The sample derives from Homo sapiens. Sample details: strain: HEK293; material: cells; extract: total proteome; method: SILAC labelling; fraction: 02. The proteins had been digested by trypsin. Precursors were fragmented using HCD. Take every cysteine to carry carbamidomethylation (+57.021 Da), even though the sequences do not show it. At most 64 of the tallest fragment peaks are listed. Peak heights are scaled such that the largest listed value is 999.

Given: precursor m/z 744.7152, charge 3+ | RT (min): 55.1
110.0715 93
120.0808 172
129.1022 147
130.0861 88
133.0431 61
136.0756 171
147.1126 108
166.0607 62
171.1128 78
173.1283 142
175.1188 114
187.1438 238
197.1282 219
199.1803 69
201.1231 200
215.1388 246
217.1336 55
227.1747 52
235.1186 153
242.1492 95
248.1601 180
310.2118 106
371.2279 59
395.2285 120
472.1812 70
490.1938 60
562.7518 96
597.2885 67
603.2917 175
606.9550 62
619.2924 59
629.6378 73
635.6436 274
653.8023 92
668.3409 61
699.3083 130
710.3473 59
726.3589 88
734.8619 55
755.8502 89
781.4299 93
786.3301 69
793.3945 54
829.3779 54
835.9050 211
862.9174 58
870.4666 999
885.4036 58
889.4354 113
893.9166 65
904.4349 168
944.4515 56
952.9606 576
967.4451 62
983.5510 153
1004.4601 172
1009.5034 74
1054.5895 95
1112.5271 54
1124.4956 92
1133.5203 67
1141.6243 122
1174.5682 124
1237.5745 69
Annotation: 952.9606 -> y16++; 635.6436 -> y16+++; 215.1388 -> b2; 187.1438 -> a2; 197.1282 -> b2-H2O; 835.9050 -> y14++; 248.1601 -> y2; 120.0808 -> imm. F; 904.4349 -> y15++; 129.1022 -> y1-H2O; 395.2285 -> y3; 147.1126 -> y1; 310.2118 -> b3-H2O; 781.4299 -> y6; 110.0715 -> imm. H; 726.3589 -> b13++; 130.0861 -> y1-NH3; 1009.5034 -> y17++; 668.3409 -> y5; 133.0431 -> imm. C(cam); 862.9174 -> b15++; 944.4515 -> y16-NH3++; 1112.5271 -> y9
Plausible peptides:
* LTLPHSIRSDSEDICLFTK | 99%
PTMs: only the fixed ones | Elemental formula: C97H158N26O32S | Matched intensity: 43% | Backbone bonds with an ion: 11 of 18 | Source protein: Ribosomal L1 domain-containing protein 1 (RSL1D1, O76021) | Protein's organism: Homo sapiens